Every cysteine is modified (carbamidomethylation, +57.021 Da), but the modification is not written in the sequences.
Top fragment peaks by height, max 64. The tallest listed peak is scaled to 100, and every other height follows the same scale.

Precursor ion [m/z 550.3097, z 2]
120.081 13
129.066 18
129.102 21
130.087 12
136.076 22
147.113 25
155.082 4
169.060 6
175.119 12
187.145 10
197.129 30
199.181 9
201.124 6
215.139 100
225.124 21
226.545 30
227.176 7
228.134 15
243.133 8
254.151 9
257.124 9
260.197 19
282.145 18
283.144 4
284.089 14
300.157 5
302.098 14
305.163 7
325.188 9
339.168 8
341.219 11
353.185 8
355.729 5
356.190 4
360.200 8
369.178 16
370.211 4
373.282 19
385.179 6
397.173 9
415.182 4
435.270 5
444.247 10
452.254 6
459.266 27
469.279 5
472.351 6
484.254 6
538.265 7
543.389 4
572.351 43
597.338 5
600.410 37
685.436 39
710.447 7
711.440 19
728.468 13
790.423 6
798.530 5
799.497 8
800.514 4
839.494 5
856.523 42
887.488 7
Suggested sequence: EGDILIVQGR
Est. probability: 99%
Theoretical neutral mass: 1098.6033 Da
Explained intensity: 21%
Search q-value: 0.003
Protein: ABC transporter domain-containing protein (FOMPIDRAFT_1026913, S8FY86)
Residues the ladder does not order: E1-D3, Q8-G9
Explained peaks: 572.351 is y5; 685.436 is y6; 459.266 is y4; 284.089 is b3-18; 302.098 is b3; 175.119 is y1; 341.219 is internal IVQ; 397.173 is b4-18; 360.200 is y3; 169.060 is b2-18; 415.182 is b4
Probable second peptide in the scan: EIGAQGAVLLK/2 at m/z 549.83, with 147.113 is y1; 243.133 is b2; 260.197 is y2; 300.157 is b3; 373.282 is y3; 472.351 is y4; 543.389 is y5; 600.410 is y6; 728.468 is y7; 856.523 is y9

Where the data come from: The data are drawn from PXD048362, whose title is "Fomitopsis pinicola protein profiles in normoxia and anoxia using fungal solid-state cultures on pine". Source organism: Fomitopsis pinicola. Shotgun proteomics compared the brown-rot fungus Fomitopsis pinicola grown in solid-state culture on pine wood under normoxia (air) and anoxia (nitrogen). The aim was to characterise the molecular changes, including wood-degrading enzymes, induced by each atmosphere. Digestion protease: trypsin. The measurements were made on Orbitrap Exploris 480.